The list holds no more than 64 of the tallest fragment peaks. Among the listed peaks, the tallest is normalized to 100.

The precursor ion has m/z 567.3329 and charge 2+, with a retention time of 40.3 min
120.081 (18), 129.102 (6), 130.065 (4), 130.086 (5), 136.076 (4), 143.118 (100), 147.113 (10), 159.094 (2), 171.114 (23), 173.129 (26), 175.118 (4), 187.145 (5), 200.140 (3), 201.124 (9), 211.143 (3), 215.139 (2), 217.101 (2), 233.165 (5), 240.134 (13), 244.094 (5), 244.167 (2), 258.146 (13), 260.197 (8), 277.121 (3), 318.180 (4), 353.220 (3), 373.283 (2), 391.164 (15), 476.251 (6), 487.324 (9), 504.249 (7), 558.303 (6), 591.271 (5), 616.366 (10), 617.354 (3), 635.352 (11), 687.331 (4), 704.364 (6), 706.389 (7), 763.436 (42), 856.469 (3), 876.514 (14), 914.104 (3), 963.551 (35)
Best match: GISLFENILK
Assignment confidence: 0.99
Mods: none
Calculated monoisotopic mass: 1132.6492 Da
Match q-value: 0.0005
Neutral mass: 1132.651 Da
Residues the ladder does not order: G1-I2
Peaks accounted for: 147.11 y1+, 260.20 y2+, 373.28 y3+, 487.32 y4+, 616.37 y5+, 763.44 y6+, 876.51 y7+, 963.55 y8+, 171.11 b2+, 258.15 b3+, 129.10 y1-H2O+, 130.09 y1-NH3+, 240.13 b3-H2O+, 353.22 b4-H2O+, 143.12 a2+, 173.13 internal IS-CO, 201.12 internal IS, 244.09 internal EN, 277.12 internal FE, 391.16 internal FEN, 504.25 internal LFEN, 120.08 imm. F

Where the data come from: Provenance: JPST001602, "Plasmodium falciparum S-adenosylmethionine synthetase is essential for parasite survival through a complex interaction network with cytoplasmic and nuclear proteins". Digestion was done with trypsin. Dissociation method: HCD.